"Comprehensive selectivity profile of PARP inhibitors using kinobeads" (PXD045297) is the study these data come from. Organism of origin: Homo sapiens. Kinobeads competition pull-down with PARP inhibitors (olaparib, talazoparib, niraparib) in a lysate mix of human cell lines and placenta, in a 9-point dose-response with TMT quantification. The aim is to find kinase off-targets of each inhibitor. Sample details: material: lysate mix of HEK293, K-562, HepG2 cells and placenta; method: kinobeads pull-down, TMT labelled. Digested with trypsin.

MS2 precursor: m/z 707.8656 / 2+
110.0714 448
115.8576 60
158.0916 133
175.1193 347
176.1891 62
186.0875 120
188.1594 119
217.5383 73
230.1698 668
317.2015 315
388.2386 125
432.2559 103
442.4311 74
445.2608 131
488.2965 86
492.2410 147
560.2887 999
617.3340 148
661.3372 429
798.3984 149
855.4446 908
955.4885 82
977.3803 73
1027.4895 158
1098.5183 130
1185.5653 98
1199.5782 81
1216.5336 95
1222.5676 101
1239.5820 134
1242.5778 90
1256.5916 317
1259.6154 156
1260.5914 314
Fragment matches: b4 = 560.2887, y8 = 855.4446, intact tag = 230.1698, Imm-H = 110.0714, b5 = 661.3372, y1 = 175.1193, b1 = 317.2015, y10 = 1027.4895, b6 = 798.3984, y6 = 617.3340, b8^2 = 492.2410, y1-17 = 158.0916, b3 = 445.2608, y11 = 1098.5183, b2 = 388.2386, int. GQ = 186.0875, y4 = 432.2559
Peptide: (+229.16)-SAGDTHGQVGTR
Certainty: very strong, 99%
Modifications: a TMT 6/10/11-plex tag on the N-terminus
Molecular formula: C54[13C]4H96N19[15N]O21
Intensity explained: 73%
Bond coverage: 8 of 11
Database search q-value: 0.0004
Order not fixed by the main ion series: G7-Q8, V9-T11